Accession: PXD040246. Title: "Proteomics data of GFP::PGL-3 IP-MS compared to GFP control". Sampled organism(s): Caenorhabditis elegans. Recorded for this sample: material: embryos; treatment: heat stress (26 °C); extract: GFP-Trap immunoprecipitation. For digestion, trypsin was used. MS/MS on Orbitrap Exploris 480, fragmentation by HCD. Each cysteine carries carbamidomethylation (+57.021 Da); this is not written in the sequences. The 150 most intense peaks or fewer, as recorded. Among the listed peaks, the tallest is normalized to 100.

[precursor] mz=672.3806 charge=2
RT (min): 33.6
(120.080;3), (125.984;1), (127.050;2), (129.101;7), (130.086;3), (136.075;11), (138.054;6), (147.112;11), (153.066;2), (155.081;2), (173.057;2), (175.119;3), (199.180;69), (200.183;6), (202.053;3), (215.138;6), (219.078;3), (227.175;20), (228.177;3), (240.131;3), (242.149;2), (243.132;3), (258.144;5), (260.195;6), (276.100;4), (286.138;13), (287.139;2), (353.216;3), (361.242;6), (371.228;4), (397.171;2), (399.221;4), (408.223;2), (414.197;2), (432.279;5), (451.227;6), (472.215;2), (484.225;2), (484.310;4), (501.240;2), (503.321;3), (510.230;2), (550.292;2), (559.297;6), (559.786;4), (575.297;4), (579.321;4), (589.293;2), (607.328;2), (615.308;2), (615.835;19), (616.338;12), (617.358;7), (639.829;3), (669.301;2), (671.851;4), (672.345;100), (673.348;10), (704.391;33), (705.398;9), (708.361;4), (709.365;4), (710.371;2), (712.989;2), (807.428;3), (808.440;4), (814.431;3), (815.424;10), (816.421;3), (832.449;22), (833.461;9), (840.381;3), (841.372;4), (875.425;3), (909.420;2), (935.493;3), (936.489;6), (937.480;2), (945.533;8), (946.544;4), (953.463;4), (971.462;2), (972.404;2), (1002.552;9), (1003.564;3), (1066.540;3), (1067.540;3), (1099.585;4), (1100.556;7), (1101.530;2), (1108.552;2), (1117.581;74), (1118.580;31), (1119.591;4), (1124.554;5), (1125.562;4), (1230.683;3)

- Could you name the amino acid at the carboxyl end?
  That is lysine (K).

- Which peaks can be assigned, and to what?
  129.101	y1-18
130.086	y1-17
147.112	y1
173.057	internal N(+0.98)G
199.180	a2
200.183	a2 M+1
215.138	internal TI
227.175	b2
228.177	b2 M+1
242.149	internal LQ
260.195	y2
286.138	internal LN(+0.98)G
287.139	internal LN(+0.98)G M+1
361.242	y3
371.228	a4
399.221	b4
414.197	internal N(+0.98)GLQ
432.279	y4
503.321	y5
550.292	y11-18^2
559.297	y11^2
607.328	y12-17^2
615.835	y12^2
616.338	y12^2 M+1
617.358	y6
704.391	y7
705.398	y7 M+1
814.431	y8-18
815.424	y8-17
816.421	y8-17 M+1
832.449	y8
945.533	y9
946.544	y9 M+1
1002.552	y10
1003.564	y10 M+1
1066.540	b11-18
1067.540	b11-18 M+1
1100.556	y11-17
1117.581	y11
1118.580	y11 M+1
1119.591	y11 M+2

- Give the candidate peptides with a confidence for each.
  LLN(+0.98)GLQSNAATIK (0.99)